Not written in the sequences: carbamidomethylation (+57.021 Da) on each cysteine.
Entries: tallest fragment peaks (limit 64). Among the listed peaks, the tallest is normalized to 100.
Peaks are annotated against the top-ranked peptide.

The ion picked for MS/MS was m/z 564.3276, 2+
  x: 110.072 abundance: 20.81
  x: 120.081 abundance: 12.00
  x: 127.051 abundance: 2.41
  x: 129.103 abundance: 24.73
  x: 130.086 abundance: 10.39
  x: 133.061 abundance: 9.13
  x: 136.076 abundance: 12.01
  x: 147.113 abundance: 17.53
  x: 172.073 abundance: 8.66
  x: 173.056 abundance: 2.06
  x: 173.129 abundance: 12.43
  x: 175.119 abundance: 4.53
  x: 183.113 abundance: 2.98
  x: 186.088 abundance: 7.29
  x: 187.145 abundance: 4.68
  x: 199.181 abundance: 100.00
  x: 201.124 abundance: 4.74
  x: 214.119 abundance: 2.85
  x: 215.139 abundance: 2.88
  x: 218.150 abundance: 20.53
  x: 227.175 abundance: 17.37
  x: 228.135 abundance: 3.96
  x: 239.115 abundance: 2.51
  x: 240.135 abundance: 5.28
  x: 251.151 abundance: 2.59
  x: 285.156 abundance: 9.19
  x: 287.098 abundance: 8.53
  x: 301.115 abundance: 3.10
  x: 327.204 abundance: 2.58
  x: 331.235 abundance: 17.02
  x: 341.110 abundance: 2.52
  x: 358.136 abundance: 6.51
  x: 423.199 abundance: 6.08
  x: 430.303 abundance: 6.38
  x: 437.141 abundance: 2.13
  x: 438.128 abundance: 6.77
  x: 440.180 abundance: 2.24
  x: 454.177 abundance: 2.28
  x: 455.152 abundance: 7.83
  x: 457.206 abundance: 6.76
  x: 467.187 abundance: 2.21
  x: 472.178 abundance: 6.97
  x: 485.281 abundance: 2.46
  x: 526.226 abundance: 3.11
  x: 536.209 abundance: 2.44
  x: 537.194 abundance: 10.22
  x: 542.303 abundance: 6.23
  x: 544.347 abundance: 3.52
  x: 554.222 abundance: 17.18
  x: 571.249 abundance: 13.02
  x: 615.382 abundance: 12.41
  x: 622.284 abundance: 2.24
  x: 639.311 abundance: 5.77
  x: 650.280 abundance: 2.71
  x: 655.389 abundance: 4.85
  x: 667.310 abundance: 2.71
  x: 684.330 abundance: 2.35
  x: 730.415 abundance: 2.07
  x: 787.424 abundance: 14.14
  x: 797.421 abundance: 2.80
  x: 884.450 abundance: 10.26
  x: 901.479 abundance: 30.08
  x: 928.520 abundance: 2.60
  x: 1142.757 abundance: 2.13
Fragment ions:
ion	m/z
y1-H2O	129.10
y1-NH3	130.09
y1	147.11
internal-NG	172.07
internal-GD	173.06
internal-AN	186.09
a2	199.18
y2-NH3	201.12
internal-NV	214.12
y2	218.15
b2	227.18
internal-LN	228.14
internal-LNG	285.16
internal-NGD	287.10
internal-DAN	301.12
internal-NVI	327.20
y3	331.24
internal-NGDA	358.14
y4	430.30
y5	544.35
y6	615.38
y7	730.42
y8	787.42
b8	797.42
y9-NH3	884.45
y9	901.48
Possible identities:
  LLNGDANVIAK	almost certain
PTMs: none | Monoisotopic mass: 1126.6346 Da | Error: +5.3 ppm | Explained intensity: 61% | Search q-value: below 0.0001

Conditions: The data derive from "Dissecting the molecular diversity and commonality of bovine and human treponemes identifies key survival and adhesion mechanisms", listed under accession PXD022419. Experimental condition: material: cell pellet. The digestion used trypsin. Instrument | Q Exactive.